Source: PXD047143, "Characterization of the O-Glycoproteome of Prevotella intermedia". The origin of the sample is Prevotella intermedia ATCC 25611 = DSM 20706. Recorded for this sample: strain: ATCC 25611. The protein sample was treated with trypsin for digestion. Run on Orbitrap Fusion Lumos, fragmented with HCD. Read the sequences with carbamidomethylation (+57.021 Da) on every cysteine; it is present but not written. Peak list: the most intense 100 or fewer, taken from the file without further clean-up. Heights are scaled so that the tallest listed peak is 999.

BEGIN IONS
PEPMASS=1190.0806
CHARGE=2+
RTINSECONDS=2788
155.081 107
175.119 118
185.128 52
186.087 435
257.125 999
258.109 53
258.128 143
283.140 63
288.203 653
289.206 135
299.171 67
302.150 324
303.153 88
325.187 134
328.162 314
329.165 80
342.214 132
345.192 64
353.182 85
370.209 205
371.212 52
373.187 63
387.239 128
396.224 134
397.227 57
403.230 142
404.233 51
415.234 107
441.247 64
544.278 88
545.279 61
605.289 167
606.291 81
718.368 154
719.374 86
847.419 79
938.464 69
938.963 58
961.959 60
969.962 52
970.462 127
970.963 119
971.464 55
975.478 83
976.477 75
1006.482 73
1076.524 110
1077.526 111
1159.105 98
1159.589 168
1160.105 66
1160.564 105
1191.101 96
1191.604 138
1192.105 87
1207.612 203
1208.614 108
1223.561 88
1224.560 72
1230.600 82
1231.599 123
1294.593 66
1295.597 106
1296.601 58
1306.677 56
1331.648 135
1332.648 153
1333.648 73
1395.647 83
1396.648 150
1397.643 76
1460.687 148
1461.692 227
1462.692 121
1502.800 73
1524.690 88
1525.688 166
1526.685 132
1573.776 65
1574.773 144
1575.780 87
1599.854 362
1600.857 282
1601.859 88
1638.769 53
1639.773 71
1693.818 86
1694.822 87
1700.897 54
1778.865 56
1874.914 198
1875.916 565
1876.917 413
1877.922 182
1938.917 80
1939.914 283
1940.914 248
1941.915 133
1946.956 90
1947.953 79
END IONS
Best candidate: ANAIAPGFIETAM[Oxidation]TQ[Deamidated]QLSDDIR [80%]; alternatively ANAIAPGFIETAM[Oxidation]TQQ[Deamidated]LSDDIR [20%]
Protein match: 3-oxoacyl-[acyl-carrier-protein] reductase (fabG, A0A0H5BA35) | Residues: 181-202
What each peak is under the best match:
- y1, 175.119
- b2, 186.087
- b3, 257.125
- b3 13C, 258.128
- y2, 288.203
- y2 13C, 289.206
- int. NAI, 299.171
- int. PGF, 302.150
- int. PGF 13C, 303.153
- a4, 342.214
- b4-NH3, 353.182
- b4, 370.209
- b4 13C, 371.212
- int. APGF, 373.187
- y3, 403.230
- y3 13C, 404.233
- int. PGFI, 415.234
- b5, 441.247
- int. PGFIE, 544.278
- int. PGFIE 13C, 545.279
- y5, 605.289
- y5 13C, 606.291
- y6, 718.368
- y6 13C, 719.374
- y17 2+, 969.962
- y8, 975.478
- y8 13C, 976.477
- y9, 1076.524
- y9 13C, 1077.526
- y10, 1223.561
- y10 13C, 1224.560
- y11-CH4SO, 1230.600
- y11-CH4SO 13C, 1231.599
- y11, 1294.593
- y12-CH4SO, 1331.648
- y12-CH4SO 13C, 1332.648
- y12-CH4SO 13C2, 1333.648
- y12, 1395.647
- y13-CH4SO, 1460.687
- y13-CH4SO 13C, 1461.692
- y13-CH4SO 13C2, 1462.692
- y13, 1524.690
- y14-CH4SO, 1573.776
- y17-CH4SO, 1874.914
- y17, 1938.917